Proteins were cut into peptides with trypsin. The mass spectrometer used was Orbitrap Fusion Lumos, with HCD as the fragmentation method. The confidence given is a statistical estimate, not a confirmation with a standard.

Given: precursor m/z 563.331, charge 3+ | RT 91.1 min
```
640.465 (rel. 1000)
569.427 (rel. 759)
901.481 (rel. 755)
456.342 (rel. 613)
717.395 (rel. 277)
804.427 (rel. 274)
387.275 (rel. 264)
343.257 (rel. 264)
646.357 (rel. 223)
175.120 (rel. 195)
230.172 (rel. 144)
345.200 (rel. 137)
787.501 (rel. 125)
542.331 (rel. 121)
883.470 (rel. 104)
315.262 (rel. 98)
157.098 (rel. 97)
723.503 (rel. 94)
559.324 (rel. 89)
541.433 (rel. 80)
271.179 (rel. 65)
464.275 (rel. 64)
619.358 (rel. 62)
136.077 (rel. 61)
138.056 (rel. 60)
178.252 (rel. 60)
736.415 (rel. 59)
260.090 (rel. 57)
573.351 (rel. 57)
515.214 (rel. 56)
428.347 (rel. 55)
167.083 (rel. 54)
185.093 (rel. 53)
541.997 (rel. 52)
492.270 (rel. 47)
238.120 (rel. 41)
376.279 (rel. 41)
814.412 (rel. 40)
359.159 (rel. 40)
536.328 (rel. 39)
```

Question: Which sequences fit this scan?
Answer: [+229.1629]-IIIAM[+15.9949]PSASGDVIR (99%)

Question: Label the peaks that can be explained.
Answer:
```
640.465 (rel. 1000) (b4)
569.427 (rel. 759) (b3)
901.481 (rel. 755) (y9)
456.342 (rel. 613) (b2)
717.395 (rel. 277) (y7)
804.427 (rel. 274) (y8)
387.275 (rel. 264) (y3)
343.257 (rel. 264) (b1)
646.357 (rel. 223) (y6)
175.120 (rel. 195) (y1)
230.172 (rel. 144) (intact tag)
345.200 (rel. 137) (none)
787.501 (rel. 125) (b5)
542.331 (rel. 121) (none)
883.470 (rel. 104) (y9-H2O)
315.262 (rel. 98) (a1)
157.098 (rel. 97) (PS-CO internal)
723.503 (rel. 94) (b5-CH4SO)
559.324 (rel. 89) (y5)
541.433 (rel. 80) (a3)
271.179 (rel. 65) (y2-NH3)
464.275 (rel. 64) (none)
619.358 (rel. 62) (none)
136.077 (rel. 61) (none)
138.056 (rel. 60) (none)
178.252 (rel. 60) (none)
736.415 (rel. 59) (none)
260.090 (rel. 57) (SGD internal)
573.351 (rel. 57) (none)
515.214 (rel. 56) (PSASGD internal)
428.347 (rel. 55) (a2)
167.083 (rel. 54) (PS-H2O internal)
185.093 (rel. 53) (PS internal)
541.997 (rel. 52) (prec-CH4SO(3+))
492.270 (rel. 47) (none)
238.120 (rel. 41) (none)
376.279 (rel. 41) (none)
814.412 (rel. 40) (none)
359.159 (rel. 40) (SGDV internal)
536.328 (rel. 39) (none)
```

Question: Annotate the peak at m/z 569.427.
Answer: The ion observed at m/z 569.427 is b3. It represents the first 3 residues (III), charge 1+.

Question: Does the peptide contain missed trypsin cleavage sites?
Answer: No missed cleavages.

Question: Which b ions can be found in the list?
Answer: b1, b2, b3, b4 and b5.

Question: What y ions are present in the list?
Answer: y1, y3, y5, y6, y7, y8 and y9.